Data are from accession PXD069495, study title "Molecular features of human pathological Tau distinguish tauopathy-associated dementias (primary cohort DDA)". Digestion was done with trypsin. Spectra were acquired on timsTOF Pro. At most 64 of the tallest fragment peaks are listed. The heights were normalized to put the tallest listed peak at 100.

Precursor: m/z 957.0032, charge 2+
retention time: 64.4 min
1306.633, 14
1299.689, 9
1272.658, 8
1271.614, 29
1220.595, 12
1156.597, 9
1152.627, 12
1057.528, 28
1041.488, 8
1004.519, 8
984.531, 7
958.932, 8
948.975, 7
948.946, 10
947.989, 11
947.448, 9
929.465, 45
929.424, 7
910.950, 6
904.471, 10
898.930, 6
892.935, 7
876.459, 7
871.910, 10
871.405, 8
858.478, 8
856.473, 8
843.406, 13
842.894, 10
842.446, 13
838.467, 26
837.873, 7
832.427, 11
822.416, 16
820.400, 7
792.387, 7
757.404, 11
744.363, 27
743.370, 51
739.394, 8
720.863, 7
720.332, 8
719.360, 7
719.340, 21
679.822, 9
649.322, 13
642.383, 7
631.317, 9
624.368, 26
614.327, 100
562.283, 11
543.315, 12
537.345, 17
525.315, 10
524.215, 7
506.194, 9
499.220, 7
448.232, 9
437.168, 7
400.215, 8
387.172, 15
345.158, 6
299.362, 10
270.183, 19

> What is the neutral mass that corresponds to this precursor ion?
Result 1911.992 Da; calc: (m/z − 1.00728) × 2.

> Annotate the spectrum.
y5 at 614.327, y6 +E at 743.370, y7 +V at 842.446, y8 +S at 929.465, y9 +Q at 1057.528, y10 +V at 1156.597, y11 +D at 1271.614, y15++ at 822.416, b3 +GLV at 270.183, b6 +VSS at 543.315, b7 +V at 642.383, b8 +D at 757.404, b9 +V at 856.473, b10 +Q at 984.531, b13 +SVE at 1299.689, y13-NH3++ at 720.863, b7-H2O at 624.368, b8-H2O at 739.394, b9-H2O at 838.467, b12-H2O at 1152.627, parent-H2O++ at 947.989

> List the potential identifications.
GLVVSSVDVQSVEPVDQR
Probability: 99%
Competing matches: none close

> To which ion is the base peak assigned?
The identity of the m/z 614.327 peak is y5: the last 5 residues (PVDQR), charge 1+.

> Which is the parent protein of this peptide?
Major vault protein (MVP, Q14764), residues 632 to 649.